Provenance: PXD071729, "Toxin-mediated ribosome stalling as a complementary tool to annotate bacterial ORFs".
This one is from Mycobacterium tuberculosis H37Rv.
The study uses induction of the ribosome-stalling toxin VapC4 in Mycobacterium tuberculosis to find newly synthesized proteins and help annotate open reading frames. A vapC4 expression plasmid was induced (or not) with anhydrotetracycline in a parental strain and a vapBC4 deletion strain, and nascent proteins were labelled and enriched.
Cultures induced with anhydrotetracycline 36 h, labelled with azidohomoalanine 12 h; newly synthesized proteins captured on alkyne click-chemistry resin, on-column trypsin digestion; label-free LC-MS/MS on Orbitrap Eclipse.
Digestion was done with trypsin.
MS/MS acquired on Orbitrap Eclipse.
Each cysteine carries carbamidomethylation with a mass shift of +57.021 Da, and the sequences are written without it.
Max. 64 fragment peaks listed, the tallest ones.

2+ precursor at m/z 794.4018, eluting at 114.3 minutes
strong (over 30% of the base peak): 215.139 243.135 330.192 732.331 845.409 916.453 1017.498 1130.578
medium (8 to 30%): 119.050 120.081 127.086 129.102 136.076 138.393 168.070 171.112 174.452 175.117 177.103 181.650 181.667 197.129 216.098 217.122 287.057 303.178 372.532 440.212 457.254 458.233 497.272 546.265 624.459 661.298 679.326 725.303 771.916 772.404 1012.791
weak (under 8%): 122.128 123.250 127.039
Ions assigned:
175.117  y1 +R
303.178  y2 +Q
546.265  y4 +NE
661.298  y5 +D
732.331  y6 +A
845.409  y7 +L
916.453  y8 +A
1017.498  y9 +T
1130.578  y10 +L
243.135  b2 +LE
440.212  b4-18
215.139  a2
216.098  int. SQ
Suggested sequence: LESQLTALADNEQR
Est. probability: 99%
PTMs: none | Calculated monoisotopic mass: 1586.7900 Da | Error: -0.6 ppm | Bonds covered: 10 of 13 | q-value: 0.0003 | Protein: Probable conserved transmembrane protein (Rv1707, O33206) | Residues: 463-476 | Taxon: Mycobacterium tuberculosis | Residues whose order the peaks leave open: L1-E2, S3-Q4, N11-E12